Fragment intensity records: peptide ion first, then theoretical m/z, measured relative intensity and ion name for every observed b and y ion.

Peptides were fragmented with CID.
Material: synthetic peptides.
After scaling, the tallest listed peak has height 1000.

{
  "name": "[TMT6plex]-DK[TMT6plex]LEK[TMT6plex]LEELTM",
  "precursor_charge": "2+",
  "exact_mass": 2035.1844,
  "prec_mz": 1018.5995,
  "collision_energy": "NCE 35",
  "x": [345.20,651.42,702.46,707.97,772.49,815.54,837.01,846.50,893.55,944.07,944.58,1092.62,1221.66,1301.84,1334.74,1414.92,1543.97,1692.00],
  "i": [50,160,50,180,540,90,1000,720,950,360,370,140,50,20,40,10,20,50],
  "ann": ["b1","b5++","b2","b6++","b7++","b3","b8++","y10++","b9++","b10++","b4","y7","y8","b5","y9","b6","b7","y10"]
}

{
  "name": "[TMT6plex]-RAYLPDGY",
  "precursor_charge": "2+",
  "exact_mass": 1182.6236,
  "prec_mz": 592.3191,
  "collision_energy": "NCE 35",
  "x": [354.13,367.23,386.27,415.76,451.18,473.27,501.78,564.27,620.37,733.46,945.54,1002.56],
  "i": [10,40,10,40,100,1000,80,20,30,120,20,10],
  "ann": ["y3","b4++","b1","b5++","y4","b6++","b7++","y5","b3","b4","b6","b7"]
}

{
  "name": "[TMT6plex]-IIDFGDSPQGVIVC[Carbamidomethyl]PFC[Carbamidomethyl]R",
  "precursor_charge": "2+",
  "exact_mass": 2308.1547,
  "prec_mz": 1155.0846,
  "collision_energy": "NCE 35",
  "x": [343.25,456.34,571.37,579.27,718.43,739.30,775.46,838.37,890.48,951.45,977.51,1050.52,1107.54,1202.63,1235.60,1259.65,1332.66,1358.72,1419.69,1471.80,1534.71,1570.87,1591.74,1730.90,1738.80,1853.83,1966.92],
  "i": [60,90,530,130,80,210,60,140,960,230,190,30,110,50,30,60,290,140,1000,110,40,120,120,50,340,80,80],
  "ann": ["b1","b2","b3","y4","b4","y5","b5","y6","b6","y7","b7","y8","y9","b9","y10","b10","y11","b11","y12","b12","y13","b13","y14","b14","y15","y16","y17"]
}

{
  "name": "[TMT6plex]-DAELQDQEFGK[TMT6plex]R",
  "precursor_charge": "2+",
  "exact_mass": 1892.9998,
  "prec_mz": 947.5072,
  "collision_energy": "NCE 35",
  "x": [345.20,416.23,497.29,532.38,545.28,554.80,589.40,618.83,658.36,675.37,736.47,739.89,775.41,786.42,860.45,865.51,901.45,993.57,1029.51,1108.59,1158.55,1236.65,1305.62,1349.74,1362.64,1478.78,1549.82,1719.90],
  "i": [100,40,100,10,180,10,40,10,90,170,210,20,1000,100,120,40,840,580,50,90,130,60,40,110,10,30,90,50],
  "ann": ["b1","b2","y6++","y2","b3","y7++","y3","y8++","b4","y9++","y4","y10++","y11++","b5","b11++","y5","b6","y6","b7","y7","b8","y8","b9","y9","b10","y10","y11","b11"]
}

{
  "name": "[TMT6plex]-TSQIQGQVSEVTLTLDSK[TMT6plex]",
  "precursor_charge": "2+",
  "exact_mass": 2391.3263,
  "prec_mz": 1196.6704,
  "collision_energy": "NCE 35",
  "x": [376.28,418.25,463.31,546.31,578.33,617.86,659.39,691.42,787.45,792.47,844.47,905.55,972.53,1006.60,1071.60,1105.67,1158.63,1234.71,1287.67,1321.74,1386.74,1420.81,1487.79,1548.87,1600.87,1605.89,1701.92,1733.95,1815.01,1847.03,1930.03,1975.09],
  "i": [50,70,1000,380,190,20,340,190,450,490,190,230,580,570,550,330,200,130,400,610,490,280,190,90,170,380,90,210,30,100,510,20],
  "ann": ["y1","b2","y2","b3","y3","y9++","b4","y4","b5","y5","b6","y6","b7","y7","b8","y8","b9","y9","b10","y10","b11","y11","b12","y12","b13","y13","b14","y14","b15","y15","b16","y16"]
}

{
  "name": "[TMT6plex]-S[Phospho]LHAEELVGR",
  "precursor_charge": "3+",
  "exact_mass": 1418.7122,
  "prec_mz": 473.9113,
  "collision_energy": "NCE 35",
  "x": [175.12,232.14,287.17,324.16,331.21,351.69,359.68,387.21,397.17,424.20,444.29,455.74,488.72,510.25,512.28,545.26,573.34,594.80,623.31,647.31,702.38,718.35,773.42],
  "i": [100,100,10,1000,240,30,510,60,160,500,390,380,440,20,280,210,560,40,60,130,440,30,630],
  "ann": ["y1","y2","y5++","b3++","y3","y6++","b4++","y7++","b1","b5++","y4","y8++","b6++","b2","y9++","b7++","y5","b8++","b9++","b3","y6","b4","y7"]
}

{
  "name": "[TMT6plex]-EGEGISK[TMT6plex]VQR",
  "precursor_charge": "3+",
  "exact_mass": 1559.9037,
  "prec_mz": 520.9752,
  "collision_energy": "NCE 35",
  "x": [175.12,303.18,359.21,380.26,402.25,416.23,423.77,480.31,508.82,545.28,573.35,580.34,601.86,602.30,629.87,693.90,715.38,759.50,802.41,846.54],
  "i": [220,30,30,30,50,130,70,60,640,330,70,560,40,310,410,1000,110,10,30,30],
  "ann": ["y1","y2","b1","y4++","y3","b2","y5++","y6++","y7++","b3","y8++","b7++","y9++","b4","b8++","b9++","b5","y4","b6","y5"]
}

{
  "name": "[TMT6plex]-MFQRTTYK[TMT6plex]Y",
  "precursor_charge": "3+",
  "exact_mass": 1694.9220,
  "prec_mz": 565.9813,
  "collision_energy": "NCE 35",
  "x": [182.08,361.21,396.72,402.23,447.25,452.75,497.77,508.28,530.80,539.34,579.30,594.83,636.34,668.37,702.40,757.93,792.44,803.45,904.50,1157.60],
  "i": [56,306,722,28,139,83,167,528,250,1000,83,83,472,694,778,28,28,500,556,28],
  "ann": ["y1","b1","b4++","y4++","b5++","y5++","b6++","b2","y6++","y2","b7++","y7++","b3","y8++","y3","b8++","b4","y4","y5","b7"]
}

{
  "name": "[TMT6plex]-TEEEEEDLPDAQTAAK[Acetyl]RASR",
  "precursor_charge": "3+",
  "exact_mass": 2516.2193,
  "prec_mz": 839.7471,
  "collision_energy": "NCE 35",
  "x": [331.22,333.19,401.24,451.76,460.26,489.29,551.31,589.30,608.82,657.35,659.39,718.35,730.43,771.41,801.47,847.39,900.45,902.52,976.43,1014.98,1030.58,1091.46,1093.03,1094.01,1101.61,1128.55,1172.06,1204.54,1416.62],
  "i": [30,30,10,20,60,10,1000,80,70,110,20,110,10,80,20,100,70,30,70,40,100,620,700,420,30,10,80,130,90],
  "ann": ["b1","y3","y7++","y8++","b2","y4","y10++","b3","y11++","y12++","y5","b4","y6","y14++","y7","b5","y16++","y8","b6","b16++","y9","b7","b17++","y19++","y10","b18++","b19++","b8","b10"]
}

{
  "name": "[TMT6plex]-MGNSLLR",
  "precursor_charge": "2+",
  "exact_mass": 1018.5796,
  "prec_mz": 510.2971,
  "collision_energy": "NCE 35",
  "x": [175.12,288.20,361.21,401.29,418.23,488.32,532.28,602.36,619.31,659.38,732.39,845.48],
  "i": [360,30,110,30,40,100,100,60,440,340,1000,720],
  "ann": ["y1","y2","b1","y3","b2","y4","b3","y5","b4","y6","b5","b6"]
}

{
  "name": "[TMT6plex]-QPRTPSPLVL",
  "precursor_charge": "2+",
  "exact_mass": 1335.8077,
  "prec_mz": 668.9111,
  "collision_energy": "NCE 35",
  "x": [231.17,358.23,441.31,448.76,497.29,553.83,603.36,611.38,625.39,712.43,896.52,979.59,1106.65],
  "i": [20,150,30,40,30,570,1000,60,20,20,50,320,90],
  "ann": ["y2","b1","y4","b6++","b7++","b8++","b9++","b3","y6","b4","b6","y9","b8"]
}

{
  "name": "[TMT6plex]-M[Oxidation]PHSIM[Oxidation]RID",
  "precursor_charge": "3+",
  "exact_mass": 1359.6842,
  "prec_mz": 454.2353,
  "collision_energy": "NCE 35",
  "x": [306.16,349.68,377.21,403.23,406.22,550.27,663.35,750.38],
  "i": [417,250,83,83,1000,250,167,333],
  "ann": ["b3++","b4++","b1","y3","b5++","y4","y5","y6"]
}

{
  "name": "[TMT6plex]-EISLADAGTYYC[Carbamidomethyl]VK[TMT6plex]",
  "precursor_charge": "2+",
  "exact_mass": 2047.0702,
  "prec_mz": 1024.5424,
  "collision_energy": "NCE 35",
  "x": [359.21,376.28,472.30,475.34,559.33,560.29,595.81,635.37,653.32,672.41,688.84,743.45,745.38,788.90,798.44,845.44,858.48,929.51,961.50,986.54,1062.55,1087.58,1119.57,1190.61,1250.65,1305.63,1376.67,1413.71,1489.76,1573.74,1576.79,1672.81,1689.87],
  "i": [42,458,229,104,167,62,21,146,42,167,62,312,104,104,312,104,1000,542,667,167,104,146,312,729,104,292,271,104,83,104,208,312,62],
  "ann": ["b1","y1","b2","y2","b3","y7++","y8++","y3","y9++","b4","y10++","b5","y11++","y12++","y4","y13++","b6","b7","y5","b8","y6","b9","y7","y8","b10","y9","y10","b11","y11","b12","y12","b13","y13"]
}

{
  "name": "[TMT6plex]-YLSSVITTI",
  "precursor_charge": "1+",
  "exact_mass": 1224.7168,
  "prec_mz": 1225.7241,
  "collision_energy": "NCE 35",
  "x": [393.23,506.32,593.35,680.38,720.41,779.45,833.50,892.53,993.58,1094.63],
  "i": [40,130,190,310,20,690,40,1000,670,720],
  "ann": ["b1","b2","b3","b4","y7","b5","y8","b6","b7","b8"]
}